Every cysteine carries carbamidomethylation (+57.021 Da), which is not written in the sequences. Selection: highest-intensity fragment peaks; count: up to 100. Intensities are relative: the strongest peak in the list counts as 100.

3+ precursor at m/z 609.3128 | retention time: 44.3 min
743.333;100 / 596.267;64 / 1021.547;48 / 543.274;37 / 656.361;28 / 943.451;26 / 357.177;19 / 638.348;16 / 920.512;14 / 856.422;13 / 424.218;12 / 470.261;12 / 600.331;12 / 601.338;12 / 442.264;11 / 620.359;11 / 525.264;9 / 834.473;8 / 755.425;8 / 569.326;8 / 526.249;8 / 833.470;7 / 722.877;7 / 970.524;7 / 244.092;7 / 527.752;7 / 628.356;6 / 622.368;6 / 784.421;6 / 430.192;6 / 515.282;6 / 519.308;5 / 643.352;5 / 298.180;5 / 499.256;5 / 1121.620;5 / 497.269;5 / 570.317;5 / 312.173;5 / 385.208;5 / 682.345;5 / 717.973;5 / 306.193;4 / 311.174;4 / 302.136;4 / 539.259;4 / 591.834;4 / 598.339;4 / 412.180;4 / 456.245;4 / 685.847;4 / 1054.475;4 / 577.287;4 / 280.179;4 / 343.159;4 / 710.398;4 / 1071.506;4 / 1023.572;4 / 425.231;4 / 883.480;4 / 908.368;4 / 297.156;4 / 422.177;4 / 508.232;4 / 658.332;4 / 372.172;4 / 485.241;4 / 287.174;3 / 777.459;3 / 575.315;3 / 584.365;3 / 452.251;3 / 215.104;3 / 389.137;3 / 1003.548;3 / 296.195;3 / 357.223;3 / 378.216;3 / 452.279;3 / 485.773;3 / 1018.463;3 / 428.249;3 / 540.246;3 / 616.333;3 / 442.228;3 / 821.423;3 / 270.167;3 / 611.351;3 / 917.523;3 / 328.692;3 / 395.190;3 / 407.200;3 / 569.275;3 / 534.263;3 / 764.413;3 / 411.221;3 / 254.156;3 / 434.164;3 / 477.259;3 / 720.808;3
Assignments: 215.104 int VD; 244.092 int DQ; 302.136 b3; 343.159 int VDQ; 357.177 int DQL; 372.172 y6^2+; 412.180 b4-18; 424.218 y3; 428.249 int IVQS; 430.192 b4; 434.164 int FGDN; 456.245 int VDQL; 470.261 int DQLI; 515.282 a5; 525.264 b5-18; 526.249 b5-17; 527.752 y9-17^2+; 543.274 b5; 577.287 y10-17^2+; 596.267 y5; 638.348 b6-18; 656.361 b6; 743.333 y6; 755.425 b7; 856.422 y7; 883.480 b8; 943.451 y8; 970.524 b9; 1054.475 y9-17; 1071.506 y9
Top candidate: SVDQLIVQSLFGDNYK
ID confidence: 99%
Mods: none
Elemental formula: C82H128N20O27
Calculated monoisotopic mass: 1824.9258 Da
Backbone bonds with an ion: 10 of 15
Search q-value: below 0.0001
Precursor neutral mass: 1824.917 Da

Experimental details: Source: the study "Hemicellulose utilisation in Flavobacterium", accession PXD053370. Sample from Flavobacterium sp. F52. Sample conditions: strain: DSM2064 (UW101); material: whole cells; medium: minimal A medium with xyloglucan. Enzyme used for proteolysis: trypsin. MS/MS acquired on Orbitrap Fusion.